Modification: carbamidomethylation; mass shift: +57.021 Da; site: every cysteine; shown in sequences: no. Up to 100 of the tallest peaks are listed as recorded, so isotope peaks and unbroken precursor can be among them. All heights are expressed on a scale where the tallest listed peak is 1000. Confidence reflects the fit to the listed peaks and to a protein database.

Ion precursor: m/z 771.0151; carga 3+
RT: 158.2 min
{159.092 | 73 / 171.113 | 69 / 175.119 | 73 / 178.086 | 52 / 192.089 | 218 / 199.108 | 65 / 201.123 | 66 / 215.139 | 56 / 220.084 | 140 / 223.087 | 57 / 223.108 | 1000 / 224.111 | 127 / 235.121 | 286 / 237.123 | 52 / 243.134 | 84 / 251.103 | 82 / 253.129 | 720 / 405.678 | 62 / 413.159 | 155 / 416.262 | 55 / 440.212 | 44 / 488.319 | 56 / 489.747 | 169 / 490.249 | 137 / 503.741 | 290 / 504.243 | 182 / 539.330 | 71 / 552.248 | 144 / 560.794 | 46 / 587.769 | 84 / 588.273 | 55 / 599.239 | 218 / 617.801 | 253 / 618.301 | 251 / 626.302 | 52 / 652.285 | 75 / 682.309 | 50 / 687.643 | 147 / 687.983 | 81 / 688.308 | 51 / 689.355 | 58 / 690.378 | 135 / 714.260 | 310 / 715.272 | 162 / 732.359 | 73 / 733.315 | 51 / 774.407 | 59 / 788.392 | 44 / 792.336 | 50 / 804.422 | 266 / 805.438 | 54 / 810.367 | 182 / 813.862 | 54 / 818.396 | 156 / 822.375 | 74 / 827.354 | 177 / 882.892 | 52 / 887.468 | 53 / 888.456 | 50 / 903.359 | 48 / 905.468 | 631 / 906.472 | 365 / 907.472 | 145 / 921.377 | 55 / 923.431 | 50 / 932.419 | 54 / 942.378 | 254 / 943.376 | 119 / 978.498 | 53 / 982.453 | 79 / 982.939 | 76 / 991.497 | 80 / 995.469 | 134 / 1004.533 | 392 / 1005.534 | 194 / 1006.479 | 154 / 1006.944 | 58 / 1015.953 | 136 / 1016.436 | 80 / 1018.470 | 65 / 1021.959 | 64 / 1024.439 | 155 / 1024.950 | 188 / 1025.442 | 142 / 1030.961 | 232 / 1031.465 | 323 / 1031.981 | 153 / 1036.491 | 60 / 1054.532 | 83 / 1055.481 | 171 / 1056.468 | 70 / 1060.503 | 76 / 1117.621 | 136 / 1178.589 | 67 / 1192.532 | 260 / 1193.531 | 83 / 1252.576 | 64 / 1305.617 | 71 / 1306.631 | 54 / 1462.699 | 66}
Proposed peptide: SYPTVCGHTGPVLDIDWCPH
How sure: confident
Chemical formula: C102H147N27O31S2
Theoretical neutral mass: 2310.0198 Da
Precursor mass error: +1.6 ppm
Cleavages seen: 10 of 19
From protein: Coronin-1C (CORO1C, Q9ULV4)
Location: 72-91
Species: Homo sapiens
Observed mass: 2310.023 Da
Order not shown by the fragments: S1-Y2, T4-G10, P11-V12, P19-H20
Interpreted peaks:
253.13: y2
413.16: y3
599.24: y4
714.26: y5
827.35: y6
942.38: y7
1055.48: y8
626.30: y10++
982.45: y17++
1030.96: y18++
251.10: b2
235.12: y2-H2O
1021.96: y18-H2O++
223.11: a2
652.29: int(PTVCGH)
159.09: Imm-W
224.11: a2 13C
943.38: y7 13C
1031.47: y18++ 13C
Probably mixed in: KDDASESTSLSALVTNSDLSLR, 3+, precursor 770.39. Ions: y1 175.12, y4 488.32, y6 690.38, y7 804.42, y8 905.47, b9 921.38, y9 1004.53, y10 1117.62, b12 1192.53, b13 1305.62

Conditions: Source species: Homo sapiens. Experimental condition: material: peripheral blood mononuclear cell nuclear extract; treatment: none (nuclear proteome); extract: nuclear extract, FASP digest; method: label-free, SAX fractionation; fraction: SAX pH 4. MS/MS fragmentation: HCD.